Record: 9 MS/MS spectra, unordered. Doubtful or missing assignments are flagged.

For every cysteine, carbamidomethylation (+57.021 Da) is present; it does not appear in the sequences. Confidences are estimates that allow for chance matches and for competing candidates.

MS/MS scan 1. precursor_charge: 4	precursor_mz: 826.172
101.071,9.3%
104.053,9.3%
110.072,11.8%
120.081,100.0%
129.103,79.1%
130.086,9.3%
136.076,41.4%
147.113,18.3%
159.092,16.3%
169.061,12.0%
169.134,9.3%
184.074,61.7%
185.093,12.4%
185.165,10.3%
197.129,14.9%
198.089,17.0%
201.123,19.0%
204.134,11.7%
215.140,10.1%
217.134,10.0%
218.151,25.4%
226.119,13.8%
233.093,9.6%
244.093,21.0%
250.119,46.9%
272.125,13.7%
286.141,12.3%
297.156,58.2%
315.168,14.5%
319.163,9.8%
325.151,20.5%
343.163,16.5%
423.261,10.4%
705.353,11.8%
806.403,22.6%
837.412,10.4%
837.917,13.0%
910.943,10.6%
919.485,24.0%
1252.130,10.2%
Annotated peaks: 147.113 y1 +K | 204.134 y2 +G | 319.163 y3 +D | 705.353 y6 +SWL | 806.403 y7 +T | 919.485 y8 +I | 837.917 b17++ | 129.103 y1-H2O | 130.086 y1-NH3 | 286.141 internal LDG | 101.071 imm Q | 104.053 imm M | 120.081 imm F | 159.092 imm W
Best match: KGLLSMANAGKDTN(deam)GSQFFITTVITSWLDGK, low, 40%; KGLLSMANAGKDTNGSQFFITTVITSWLDGK as its M+1 isotope, very low, 15%; KGLLSMAN(deam)AGKDTNGSQFFITTVITSWLDGK, very low, 5%

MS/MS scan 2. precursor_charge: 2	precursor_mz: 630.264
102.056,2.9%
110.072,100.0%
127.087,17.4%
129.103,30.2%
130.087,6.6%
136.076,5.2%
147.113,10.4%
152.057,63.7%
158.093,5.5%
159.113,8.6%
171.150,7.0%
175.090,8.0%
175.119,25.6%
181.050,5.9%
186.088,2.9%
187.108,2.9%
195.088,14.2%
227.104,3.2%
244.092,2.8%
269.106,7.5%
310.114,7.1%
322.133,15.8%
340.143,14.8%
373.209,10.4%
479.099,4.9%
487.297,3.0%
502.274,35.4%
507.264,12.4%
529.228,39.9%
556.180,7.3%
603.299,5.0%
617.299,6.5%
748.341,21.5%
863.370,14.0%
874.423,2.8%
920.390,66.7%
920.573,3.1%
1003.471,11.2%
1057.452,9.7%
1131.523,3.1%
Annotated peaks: 175.119 y1 +R | 502.274 y4 +QAQ | 617.299 y5 +D | 748.341 y6 +M | 863.370 y7 +D | 920.390 y8 +G | 1057.452 y9 +H | 529.228 y9++ | 340.143 b3 +AMH | 158.093 y1-NH3 | 322.133 b3-H2O | 175.090 a2 | 195.088 internal HG | 244.092 internal DQ | 269.106 internal MH | 310.114 internal HGD | 110.072 imm H
Best match: AMHGDMDQAQR, very high, 99%
Matched intensity: 63%
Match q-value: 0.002
From protein: ATP-dependent RNA helicase eIF4A (tif-1, Q7RV88)
Termini: one end was not made by the enzyme

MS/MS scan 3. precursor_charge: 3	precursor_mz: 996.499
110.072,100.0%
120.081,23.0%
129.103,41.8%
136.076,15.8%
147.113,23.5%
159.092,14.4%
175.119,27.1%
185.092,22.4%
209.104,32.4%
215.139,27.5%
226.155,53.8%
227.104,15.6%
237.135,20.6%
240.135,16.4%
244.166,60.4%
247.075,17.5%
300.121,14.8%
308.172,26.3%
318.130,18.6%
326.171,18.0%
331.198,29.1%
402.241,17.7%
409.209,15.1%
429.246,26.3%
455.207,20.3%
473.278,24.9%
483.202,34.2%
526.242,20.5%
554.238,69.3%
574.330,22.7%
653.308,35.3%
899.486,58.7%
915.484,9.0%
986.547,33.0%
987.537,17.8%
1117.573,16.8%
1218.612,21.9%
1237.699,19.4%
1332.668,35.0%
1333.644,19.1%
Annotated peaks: 147.113 y1 +K | 244.166 y2 +P | 331.198 y3 +S | 473.278 y5 +AA | 899.486 y9 | 247.075 b2 +MD | 483.202 b4 +VH | 554.238 b5 +A | 653.308 b6 +V | 129.103 y1-H2O | 226.155 y2-H2O | 455.207 a4 | 526.242 a5 | 185.092 internal SP | 209.104 internal HA | 227.104 internal PE | 237.135 internal VH | 308.172 internal VHA | 110.072 imm H | 159.092 imm W
Best match: MDVHAVWAGWGHASENPKLPESLAASPK as its M+2 isotope, high, 85%
Matched intensity: 63%
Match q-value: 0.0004
From protein: Acetyl-CoA carboxylase (NCU08535, Q7SBL5)

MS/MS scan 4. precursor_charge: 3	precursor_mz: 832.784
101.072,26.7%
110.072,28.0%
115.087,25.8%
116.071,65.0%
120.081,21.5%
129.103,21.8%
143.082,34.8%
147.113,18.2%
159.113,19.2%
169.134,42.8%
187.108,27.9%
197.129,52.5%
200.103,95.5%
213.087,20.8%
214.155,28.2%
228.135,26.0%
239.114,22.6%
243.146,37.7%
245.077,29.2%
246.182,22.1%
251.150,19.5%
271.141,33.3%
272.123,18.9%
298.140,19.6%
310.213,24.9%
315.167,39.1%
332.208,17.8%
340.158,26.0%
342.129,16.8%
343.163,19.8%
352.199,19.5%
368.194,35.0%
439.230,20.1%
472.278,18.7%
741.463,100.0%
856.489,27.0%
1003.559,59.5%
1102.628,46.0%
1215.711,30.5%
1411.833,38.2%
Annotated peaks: 147.113 y1 +K | 246.182 y2 +V | 472.278 y4 +PE | 741.463 y6 +LR | 856.489 y7 +D | 1003.559 y8 +F | 1102.628 y9 +V | 1215.711 y10 +L | 1411.833 y12 +PV | 143.082 b2 +AA | 200.103 b3 +G | 271.141 b4 +A | 129.103 y1-H2O | 115.087 a2 | 243.146 a4 | 159.113 internal SV-CO | 169.134 internal PV-CO | 187.108 internal SV | 197.129 internal PV | 228.135 internal VQ | 310.213 internal PVL | 315.167 internal SVQ | 101.072 imm Q | 120.081 imm F
Best match: AAGAESVQIDE(me)PVLVFDLRPEVK, very low, 35%; AAGAE(me)SVQIDEPVLVFDLRPEVK, very low, 35%; AAGAESVQID(me)EPVLVFDLRPEVK, very low, 15%
From protein: 5-methyltetrahydropteroyltriglutamate--homocysteine S-methyltransferase (met-8, Q1K5P6)

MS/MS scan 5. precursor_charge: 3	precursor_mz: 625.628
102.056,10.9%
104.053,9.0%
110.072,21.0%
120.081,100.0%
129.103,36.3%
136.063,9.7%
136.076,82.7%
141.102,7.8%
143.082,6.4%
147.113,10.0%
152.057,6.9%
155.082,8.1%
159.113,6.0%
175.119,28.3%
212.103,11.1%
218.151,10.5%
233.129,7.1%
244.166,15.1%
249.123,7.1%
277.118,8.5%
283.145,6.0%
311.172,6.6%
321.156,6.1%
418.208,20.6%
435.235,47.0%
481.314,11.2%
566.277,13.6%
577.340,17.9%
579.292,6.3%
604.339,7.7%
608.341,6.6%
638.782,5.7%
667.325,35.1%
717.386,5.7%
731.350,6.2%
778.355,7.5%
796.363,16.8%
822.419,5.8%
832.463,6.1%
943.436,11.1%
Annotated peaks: 175.119 y1 +R | 435.235 y3 +PY | 566.277 y4 +M | 667.325 y5 +T | 796.363 y6 +E | 943.436 y7 +F | 579.292 b5 | 321.156 y2-NH3 | 418.208 y3-NH3 | 778.355 y6-H2O | 638.782 y10-H2O++ | 481.314 b5-H3PO4 | 832.463 b8-H3PO4 | 249.123 internal FE-CO | 277.118 internal FE | 102.056 imm E | 104.053 imm M | 120.081 imm F | 136.076 imm Y
Best match: KIS(ph)AVSTYFETMPYR as its M+2 isotope, high, 85%; KISAVS(ph)TYFETMPYR as its M+2 isotope, very low, 5%; KISAVST(ph)YFETMPYR as its M+2 isotope, very low, 5%
Matched intensity: 67%
From protein: Serine hydroxymethyltransferase, cytosolic (for, P34898)

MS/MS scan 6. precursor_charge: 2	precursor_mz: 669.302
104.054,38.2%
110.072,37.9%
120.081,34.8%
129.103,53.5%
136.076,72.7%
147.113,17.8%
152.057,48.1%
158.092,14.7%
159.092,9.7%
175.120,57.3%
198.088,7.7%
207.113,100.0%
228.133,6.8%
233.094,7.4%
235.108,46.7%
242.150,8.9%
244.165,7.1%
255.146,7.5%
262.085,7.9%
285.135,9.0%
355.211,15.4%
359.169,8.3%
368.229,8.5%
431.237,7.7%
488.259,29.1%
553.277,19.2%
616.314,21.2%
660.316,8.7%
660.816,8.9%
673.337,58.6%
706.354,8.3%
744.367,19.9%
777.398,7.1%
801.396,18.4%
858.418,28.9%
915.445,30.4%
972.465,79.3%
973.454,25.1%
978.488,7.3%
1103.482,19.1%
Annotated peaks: 431.237 y5 | 488.259 y6 +G | 616.314 y8 +GA | 673.337 y9 +G | 744.367 y10 +A | 801.396 y11 +G | 858.418 y12 +G | 915.445 y13 +G | 972.465 y14 +G | 235.108 b2 +SF | 207.113 a2 | 104.054 imm M | 120.081 imm F
Best match: SFMGGGGAGGAGGAGGR(me), moderate, 70%

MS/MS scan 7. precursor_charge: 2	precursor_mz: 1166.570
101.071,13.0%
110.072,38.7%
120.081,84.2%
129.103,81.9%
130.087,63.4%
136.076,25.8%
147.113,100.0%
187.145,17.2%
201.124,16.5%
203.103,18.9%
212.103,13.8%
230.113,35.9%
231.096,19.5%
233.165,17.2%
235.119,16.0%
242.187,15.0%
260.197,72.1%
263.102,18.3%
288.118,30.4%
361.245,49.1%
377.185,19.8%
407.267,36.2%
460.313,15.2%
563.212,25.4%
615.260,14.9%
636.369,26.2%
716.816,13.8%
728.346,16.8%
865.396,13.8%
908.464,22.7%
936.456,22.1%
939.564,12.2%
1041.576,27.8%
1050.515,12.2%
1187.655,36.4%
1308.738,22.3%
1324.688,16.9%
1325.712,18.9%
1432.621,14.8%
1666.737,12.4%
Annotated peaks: 147.113 y1 +K | 260.197 y2 +L | 361.245 y3 +T | 460.313 y4 +V | 1187.655 y11 | 563.212 b5 | 129.103 y1-H2O | 130.087 y1-NH3 | 242.187 y2-H2O | 201.124 internal VT | 235.119 internal HP | 263.102 internal DF | 288.118 internal SAE | 615.260 internal PTSAEE | 110.072 imm H | 120.081 imm F
Best match: ADFDNCVAIHPTSAEELVTLK as its M+2 isotope, high, 90%
Matched intensity: 59%
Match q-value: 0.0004
From protein: Glutathione reductase (gtr-1, Q873E8)

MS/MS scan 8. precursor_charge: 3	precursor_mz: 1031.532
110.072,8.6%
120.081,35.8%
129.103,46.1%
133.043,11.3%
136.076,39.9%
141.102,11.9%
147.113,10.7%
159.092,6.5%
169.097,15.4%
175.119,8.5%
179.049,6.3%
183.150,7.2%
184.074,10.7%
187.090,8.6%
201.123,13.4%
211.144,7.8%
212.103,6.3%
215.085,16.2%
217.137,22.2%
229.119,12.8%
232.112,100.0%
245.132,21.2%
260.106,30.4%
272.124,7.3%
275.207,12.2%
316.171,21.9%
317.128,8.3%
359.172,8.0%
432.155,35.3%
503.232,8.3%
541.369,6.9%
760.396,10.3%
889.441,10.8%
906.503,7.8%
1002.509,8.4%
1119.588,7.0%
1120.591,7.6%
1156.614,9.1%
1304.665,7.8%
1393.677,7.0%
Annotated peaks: 147.113 y1 +K | 275.207 y2 +K | 1156.614 y21++ | 260.106 b2 +CV | 317.128 b3 +G | 432.155 b4 +D | 129.103 y1-H2O | 1119.588 y20-NH3++ | 133.043 a1 | 232.112 a2 | 201.123 internal VT | 217.137 internal ML-CO | 229.119 internal VE | 245.132 internal ML | 272.124 internal VGD | 316.171 internal MLA | 110.072 imm H | 120.081 imm F | 136.076 imm Y
Best match: CVGDVTFGPMLAHKAEEEAVAVVEYIKK as its M+2 isotope, low, 60%

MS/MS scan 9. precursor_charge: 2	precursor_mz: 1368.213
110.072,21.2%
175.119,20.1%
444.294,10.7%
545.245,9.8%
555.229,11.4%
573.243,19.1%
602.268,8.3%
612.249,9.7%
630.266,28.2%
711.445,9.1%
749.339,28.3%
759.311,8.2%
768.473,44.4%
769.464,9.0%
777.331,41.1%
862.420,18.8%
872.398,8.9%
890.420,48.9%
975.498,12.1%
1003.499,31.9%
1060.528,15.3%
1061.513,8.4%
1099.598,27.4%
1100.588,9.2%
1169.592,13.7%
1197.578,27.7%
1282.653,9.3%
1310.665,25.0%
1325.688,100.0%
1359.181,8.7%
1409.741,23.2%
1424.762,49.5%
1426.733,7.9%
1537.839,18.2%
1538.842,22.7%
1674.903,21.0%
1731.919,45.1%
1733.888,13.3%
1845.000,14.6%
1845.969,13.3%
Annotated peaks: 175.119 y1 +R | 444.294 y4 +GLV | 711.445 y7 +GPI | 768.473 y8 +G | 1099.598 y11 +AME | 1325.688 y13 +PE | 1424.762 y14 +V | 1537.839 y15 +I | 1674.903 y16 +H | 1731.919 y17 +G | 1845.000 y18 +I | 573.243 b6 | 630.266 b7 +G | 777.331 b8 +F | 890.420 b9 +L | 1003.499 b10 +I | 1060.528 b11 +G | 1197.578 b12 +H | 1310.665 b13 +I | 1409.741 b14 +V | 555.229 b6-H2O | 612.249 b7-H2O | 872.398 b9-H2O | 545.245 a6 | 602.268 a7 | 749.339 a8 | 862.420 a9 | 1169.592 a12 | 110.072 imm H | 1538.842 y15 M+1
Best match: FSGGSHGFLIGHIVPEAMEGGPIGLVR as its M+1 isotope, very high, 99%
Matched intensity: 89%
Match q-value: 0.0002
From protein: dihydroxy-acid dehydratase (NCU04579, Q1K658)

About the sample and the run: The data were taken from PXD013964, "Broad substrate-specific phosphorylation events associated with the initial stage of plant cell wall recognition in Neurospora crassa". Organism(s): Neurospora crassa. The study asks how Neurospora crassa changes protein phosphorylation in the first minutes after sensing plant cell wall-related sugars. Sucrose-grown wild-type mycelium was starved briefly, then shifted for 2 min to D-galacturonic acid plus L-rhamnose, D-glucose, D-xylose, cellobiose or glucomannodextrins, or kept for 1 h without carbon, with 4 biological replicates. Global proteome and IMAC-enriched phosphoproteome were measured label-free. Proteins were proteolysed with trypsin. Mass spectrometer used: Q Exactive.